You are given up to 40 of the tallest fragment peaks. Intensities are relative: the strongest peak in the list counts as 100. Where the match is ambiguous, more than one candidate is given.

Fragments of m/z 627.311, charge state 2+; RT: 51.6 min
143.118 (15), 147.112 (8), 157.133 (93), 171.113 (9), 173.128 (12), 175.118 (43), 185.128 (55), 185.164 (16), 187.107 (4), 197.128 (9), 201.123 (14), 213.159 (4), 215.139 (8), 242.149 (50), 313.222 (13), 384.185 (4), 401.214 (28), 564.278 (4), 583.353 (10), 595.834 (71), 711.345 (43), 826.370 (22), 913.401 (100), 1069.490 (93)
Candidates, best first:
1. AIGVSN[+0.9840]FYPER | high
Modified residues: deamidation on N6
Theoretical neutral mass: 1252.6088 Da
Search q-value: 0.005
Measured neutral mass: 1252.607 Da
Order not shown by the fragments: A1-I2, P9-E10
Identified fragments:
143.118: int(IG-CO)
157.133: a2
171.113: int(IG)
175.118: y1
185.128: b2
187.107: int(VS)
242.149: b3
384.185: y3-NH3
401.214: y3
564.278: y4
711.345: y5
826.370: y6
913.401: y7
1069.490: y9

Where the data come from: The proteins underwent trypsin digestion. Acquisition was done on Q Exactive HF.